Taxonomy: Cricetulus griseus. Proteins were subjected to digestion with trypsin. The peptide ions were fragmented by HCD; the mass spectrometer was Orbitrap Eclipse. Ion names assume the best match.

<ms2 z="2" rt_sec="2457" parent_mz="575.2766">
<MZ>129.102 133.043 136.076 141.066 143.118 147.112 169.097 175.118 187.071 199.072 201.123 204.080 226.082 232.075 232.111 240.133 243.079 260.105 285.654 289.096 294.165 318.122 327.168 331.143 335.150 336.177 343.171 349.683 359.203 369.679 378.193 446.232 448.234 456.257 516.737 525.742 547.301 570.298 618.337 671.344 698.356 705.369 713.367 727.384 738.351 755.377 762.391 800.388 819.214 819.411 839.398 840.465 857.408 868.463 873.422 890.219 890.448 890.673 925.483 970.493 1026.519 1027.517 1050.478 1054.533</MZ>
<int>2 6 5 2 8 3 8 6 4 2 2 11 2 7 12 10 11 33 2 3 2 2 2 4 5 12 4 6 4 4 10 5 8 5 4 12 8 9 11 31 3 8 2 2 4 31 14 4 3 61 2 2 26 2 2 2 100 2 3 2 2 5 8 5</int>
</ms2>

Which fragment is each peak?
175.118 -> y1 | 335.150 -> y2 | 448.234 -> y3 | 547.301 -> y4 | 618.337 -> y5 | 705.369 -> y6 | 762.391 -> y7 | 819.411 -> y8 | 890.448 -> y9 | 1050.478 -> y10 | 525.742 -> y10++ | 260.105 -> b2 | 331.143 -> b3 | 318.122 -> y2-NH3 | 873.422 -> y9-NH3 | 516.737 -> y10-H2O++ | 232.111 -> a2 | 204.080 -> internal C[+57.0215]A-CO | 232.075 -> internal C[+57.0215]A | 289.096 -> internal C[+57.0215]AG | 133.043 -> immonium C(cam)

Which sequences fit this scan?
#1 VC[+57.0215]AGGSAVLC[+57.0215]R: 99%
Likely interfering peptide: RADLNQGIGEPQSPSR, 3+, precursor 575.63. Ions: 343.171 -> b3 | 359.203 -> y3 | 446.232 -> y4 | 456.257 -> b4 | 570.298 -> b5 | 671.344 -> y6 | 698.356 -> b6 | 755.377 -> b7 | 800.388 -> y7 | 857.408 -> y8 | 868.463 -> b8 | 925.483 -> b9 | 970.493 -> y9 | 1027.517 -> y10